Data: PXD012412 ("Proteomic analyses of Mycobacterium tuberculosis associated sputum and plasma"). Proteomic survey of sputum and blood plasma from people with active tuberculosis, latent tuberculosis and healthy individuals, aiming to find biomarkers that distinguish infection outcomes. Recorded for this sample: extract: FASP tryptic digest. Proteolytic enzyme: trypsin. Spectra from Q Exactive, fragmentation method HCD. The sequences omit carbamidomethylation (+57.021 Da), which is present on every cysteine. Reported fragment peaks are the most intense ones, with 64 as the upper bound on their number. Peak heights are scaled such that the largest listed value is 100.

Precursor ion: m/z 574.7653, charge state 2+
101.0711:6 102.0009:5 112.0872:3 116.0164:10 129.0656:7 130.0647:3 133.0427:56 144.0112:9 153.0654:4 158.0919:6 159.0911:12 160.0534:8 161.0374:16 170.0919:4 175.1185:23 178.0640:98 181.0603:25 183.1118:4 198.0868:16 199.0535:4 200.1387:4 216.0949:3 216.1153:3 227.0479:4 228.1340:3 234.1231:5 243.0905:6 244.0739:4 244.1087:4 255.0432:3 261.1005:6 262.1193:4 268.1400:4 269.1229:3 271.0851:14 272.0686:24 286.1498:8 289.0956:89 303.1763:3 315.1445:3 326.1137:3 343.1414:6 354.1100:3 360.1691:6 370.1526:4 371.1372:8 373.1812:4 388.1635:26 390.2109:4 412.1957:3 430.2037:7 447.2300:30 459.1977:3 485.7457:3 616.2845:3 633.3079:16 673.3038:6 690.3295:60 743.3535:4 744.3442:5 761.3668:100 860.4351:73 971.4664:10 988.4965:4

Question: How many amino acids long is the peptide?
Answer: Residue count: 10.

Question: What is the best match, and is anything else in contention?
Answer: CQVAGWGSQR, probability 99%

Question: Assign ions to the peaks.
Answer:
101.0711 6 immonium Q
102.0009 5 ?
112.0872 3 immonium R-NH3
116.0164 10 ?
129.0656 7 internal-AG
130.0647 3 ?
133.0427 56 a1
144.0112 9 ?
153.0654 4 ?
158.0919 6 y1-NH3
159.0911 12 immonium W
160.0534 8 ?
161.0374 16 ?
170.0919 4 ?
175.1185 23 y1
178.0640 98 ?
181.0603 25 ?
183.1118 4 ?
198.0868 16 ?
199.0535 4 ?
200.1387 4 internal-QV-CO
216.0949 3 ?
216.1153 3 ?
227.0479 4 ?
228.1340 3 internal-QV
234.1231 5 ?
243.0905 6 ?
244.0739 4 ?
244.1087 4 internal-GW
255.0432 3 ?
261.1005 6 a2
262.1193 4 ?
268.1400 4 ?
269.1229 3 ?
271.0851 14 b2-H2O
272.0686 24 b2-NH3
286.1498 8 y2-NH3
289.0956 89 b2
303.1763 3 y2
315.1445 3 internal-AGW
326.1137 3 ?
343.1414 6 ?
354.1100 3 ?
360.1691 6 a3
370.1526 4 b3-H2O
371.1372 8 b3-NH3
373.1812 4 y3-NH3
388.1635 26 b3
390.2109 4 y3
412.1957 3 ?
430.2037 7 y4-NH3
447.2300 30 y4
459.1977 3 b4
485.7457 3 y9-H2O++
616.2845 3 y5-NH3
633.3079 16 y5
673.3038 6 y6-NH3
690.3295 60 y6
743.3535 4 y7-H2O
744.3442 5 y7-NH3
761.3668 100 y7
860.4351 73 y8
971.4664 10 y9-NH3
988.4965 4 y9

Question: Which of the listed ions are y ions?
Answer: y1, y2, y3, y4, y5, y6, y7, y8 and y9.

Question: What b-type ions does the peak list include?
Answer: b2, b3 and b4.

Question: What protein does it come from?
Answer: Azurocidin (AZU1, P20160, Homo sapiens), residues 149 to 158.